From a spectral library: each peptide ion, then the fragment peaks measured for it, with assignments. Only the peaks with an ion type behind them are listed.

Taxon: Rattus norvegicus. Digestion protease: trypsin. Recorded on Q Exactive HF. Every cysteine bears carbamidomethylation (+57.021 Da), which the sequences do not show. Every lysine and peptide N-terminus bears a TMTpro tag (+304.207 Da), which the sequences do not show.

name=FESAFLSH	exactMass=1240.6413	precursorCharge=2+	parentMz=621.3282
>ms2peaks
110.071;48 H immonium
120.081;34 F immonium
156.077;100 y1
201.123;1 int(LS)
225.098;24 y2-18
243.109;45 y2
305.215;3 cleaved tag
338.182;2 y3-18
356.193;6 y3
424.288;4 a1
452.283;10 b1
503.261;3 y4
553.331;2 a2
581.326;14 b2
612.323;2 prec-18^2+
640.363;2 a3
650.347;9 b3-18
661.330;2 y6
668.358;27 b3
711.400;13 a4
721.384;9 b4-18
739.395;82 b4
858.468;21 a5
868.452;1 b5-18
886.463;72 b5
971.552;5 a6
999.548;16 b6
1058.585;3 a7
1068.572;5 b7-18
1086.585;6 b7
1241.648;6 prec
Estimated confidence: 0.99